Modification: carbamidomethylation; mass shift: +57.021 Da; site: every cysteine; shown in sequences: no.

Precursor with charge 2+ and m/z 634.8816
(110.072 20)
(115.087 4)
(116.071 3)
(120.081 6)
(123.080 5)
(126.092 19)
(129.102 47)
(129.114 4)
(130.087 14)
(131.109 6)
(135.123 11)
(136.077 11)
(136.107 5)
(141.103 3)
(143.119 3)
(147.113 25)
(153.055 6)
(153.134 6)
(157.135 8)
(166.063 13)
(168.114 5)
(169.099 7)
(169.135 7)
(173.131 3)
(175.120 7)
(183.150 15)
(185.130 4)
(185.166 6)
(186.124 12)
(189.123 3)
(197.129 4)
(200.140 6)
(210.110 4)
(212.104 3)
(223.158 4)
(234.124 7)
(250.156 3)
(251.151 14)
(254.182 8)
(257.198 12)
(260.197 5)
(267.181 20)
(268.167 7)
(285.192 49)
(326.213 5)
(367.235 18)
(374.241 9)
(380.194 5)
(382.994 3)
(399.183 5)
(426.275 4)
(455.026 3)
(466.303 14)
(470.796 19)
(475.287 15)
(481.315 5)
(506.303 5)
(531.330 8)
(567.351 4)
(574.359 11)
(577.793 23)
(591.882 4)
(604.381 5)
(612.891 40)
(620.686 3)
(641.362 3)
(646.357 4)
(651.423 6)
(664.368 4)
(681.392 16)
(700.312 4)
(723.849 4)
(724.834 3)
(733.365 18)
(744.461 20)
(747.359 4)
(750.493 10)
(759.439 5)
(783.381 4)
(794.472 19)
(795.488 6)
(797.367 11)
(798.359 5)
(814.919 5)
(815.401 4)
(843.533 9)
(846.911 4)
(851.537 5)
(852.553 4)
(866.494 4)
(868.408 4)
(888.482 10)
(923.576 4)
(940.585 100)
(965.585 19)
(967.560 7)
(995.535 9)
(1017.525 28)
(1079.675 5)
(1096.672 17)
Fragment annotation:
ion	m/z
y1 +K	147.113
y2 +I	260.197
y3 +N	374.241
y4 +T	475.287
y5 +V	574.359
b2 +KG	186.124
b3 +V	285.192
b5 +PV	481.315
b7 +K(mal)V	794.472
y1-H2O	129.102
y1-NH3	130.087
y8-NH3	967.560
b2-H2O	168.114
b2-NH3	169.099
b3-H2O	267.181
b3-NH3	268.167
a3	257.198
Sequence: KGVPVK(mal)VTNIK
Certainty: 99%
Modifications: malonylation on K6 | Calculated mass: 1267.7500 Da | Cleavages seen: 8 of 10 | Organism: Mus musculus | Precursor neutral mass: 1267.749 Da | Stretches of unproven order: K1-G2, P4-V5

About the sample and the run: The origin of the sample is Mus musculus. Recorded for this sample: material: liver; genotype: Acsf3 knockdown (sh-Acsf3); time: 21 hour; extract: anti-malonyl-lysine antibody enrichment; spike-in: heavy SILAC liver reference mix. The digestion used trypsin. Instrument = Orbitrap Exploris 480; fragmentation = HCD.